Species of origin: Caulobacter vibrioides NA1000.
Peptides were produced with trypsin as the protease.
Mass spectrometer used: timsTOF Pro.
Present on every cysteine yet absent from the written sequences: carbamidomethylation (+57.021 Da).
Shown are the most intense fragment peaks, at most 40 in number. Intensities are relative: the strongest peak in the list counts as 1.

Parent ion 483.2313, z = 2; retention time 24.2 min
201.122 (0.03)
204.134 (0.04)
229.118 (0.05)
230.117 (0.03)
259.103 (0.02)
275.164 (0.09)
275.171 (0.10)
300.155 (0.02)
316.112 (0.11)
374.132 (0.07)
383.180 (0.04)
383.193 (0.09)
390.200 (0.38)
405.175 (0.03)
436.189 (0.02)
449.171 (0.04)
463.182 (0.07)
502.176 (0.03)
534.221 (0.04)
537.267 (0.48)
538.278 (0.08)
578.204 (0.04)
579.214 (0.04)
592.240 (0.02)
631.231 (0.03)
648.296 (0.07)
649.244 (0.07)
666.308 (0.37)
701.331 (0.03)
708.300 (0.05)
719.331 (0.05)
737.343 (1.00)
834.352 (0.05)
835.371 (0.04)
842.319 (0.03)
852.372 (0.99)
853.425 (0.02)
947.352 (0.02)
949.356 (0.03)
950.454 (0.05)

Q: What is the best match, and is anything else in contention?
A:
1. LDAEFDAGK: very strong

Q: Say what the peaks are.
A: a2+ 201.122 | y2+ 204.134 | b2+ 229.118 | y3+ 275.171 | b3+ 300.155 | internal-DAE 316.112 | y4+ 390.200 | internal-DAEF 463.182 | y5+ 537.267 | y6-H2O+ 648.296 | y6+ 666.308 | y7-H2O+ 719.331 | y7+ 737.343 | y8+ 852.372

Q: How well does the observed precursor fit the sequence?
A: The theoretical m/z is 483.2324, which gives an error of -2.2 ppm.